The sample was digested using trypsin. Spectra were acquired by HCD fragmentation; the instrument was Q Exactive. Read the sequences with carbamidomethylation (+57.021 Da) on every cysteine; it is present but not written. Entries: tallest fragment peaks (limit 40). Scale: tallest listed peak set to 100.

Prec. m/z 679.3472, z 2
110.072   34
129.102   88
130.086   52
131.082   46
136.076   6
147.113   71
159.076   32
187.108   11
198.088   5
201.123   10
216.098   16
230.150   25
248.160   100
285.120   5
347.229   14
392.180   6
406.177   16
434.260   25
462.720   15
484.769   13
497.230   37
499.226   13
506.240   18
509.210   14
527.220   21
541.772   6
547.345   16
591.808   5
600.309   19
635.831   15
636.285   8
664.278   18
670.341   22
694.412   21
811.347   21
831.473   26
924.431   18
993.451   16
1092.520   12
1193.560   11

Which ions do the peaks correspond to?
y(2): 248.160
y(1)-H2O: 129.102
y(1): 147.113
y(1)-NH3: 130.086
a(2): 131.082
b(10)-H2O^2: 497.230
imm. H: 110.072
b(2): 159.076
y(7): 831.473
y(4): 434.260
y(2)-H2O: 230.150
precursor-H2O^2: 670.341
b(8): 811.347
b(6): 527.220
y(6): 694.412
y(11)^2: 600.309
b(10)^2: 506.240
b(9): 924.431
b(7): 664.278
b(10)-H2O: 993.451
y(5): 547.345
b(3): 216.098
b(8)^2: 406.177
b(9)^2: 462.720
y(12)^2: 635.831
b(6)-H2O: 509.210
y(3): 347.229
a(6): 499.226
y(8)^2: 484.769
b(11)-H2O: 1092.520
int. SV: 187.108
b(12)-H2O: 1193.560
int. LS: 201.123
a(7): 636.285
b(4)-H2O: 285.120
b(3)-H2O: 198.088

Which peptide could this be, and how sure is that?
SAGSSHHFLSVTK, near certain

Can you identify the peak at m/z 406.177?
m/z 406.177 is due to b(8)^2, that is, the first 8 residues (SAGSSHHF), charge 2+.

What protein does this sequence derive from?
Phospho-2-dehydro-3-deoxyheptonate aldolase (aroG, B6ER72), residues 201 to 213.

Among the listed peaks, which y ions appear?
y1, y2, y3, y4, y5, y6, y7, y8, y11 and y12.

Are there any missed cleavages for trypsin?
None were missed.